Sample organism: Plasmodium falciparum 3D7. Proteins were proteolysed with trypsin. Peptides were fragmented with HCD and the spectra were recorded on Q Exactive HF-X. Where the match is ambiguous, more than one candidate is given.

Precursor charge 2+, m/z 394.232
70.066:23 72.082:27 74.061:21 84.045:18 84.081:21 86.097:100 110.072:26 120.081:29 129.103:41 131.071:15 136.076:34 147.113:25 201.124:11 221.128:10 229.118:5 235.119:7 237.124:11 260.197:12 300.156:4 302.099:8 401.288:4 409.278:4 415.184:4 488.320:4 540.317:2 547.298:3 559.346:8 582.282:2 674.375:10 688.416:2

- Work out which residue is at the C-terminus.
  K (lysine).

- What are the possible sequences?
  LDDALLK [98%]

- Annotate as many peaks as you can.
  K-NH3 immonium	84.081
L/I immonium	86.097
y1-H2O	129.103
y1	147.113
a2	201.124
b2	229.118
y2	260.197
int DAL	300.156
int DDA	302.099
b4	415.184
y5	559.346
y6	674.375

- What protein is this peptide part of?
  NE-rich protein (PF3D7_0723800, Q8IBL5), residues 1384 to 1390.

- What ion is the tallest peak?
  The ion L/I immonium accounts for m/z 86.097: the immonium ion of leucine or isoleucine.

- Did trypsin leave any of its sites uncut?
  There are none.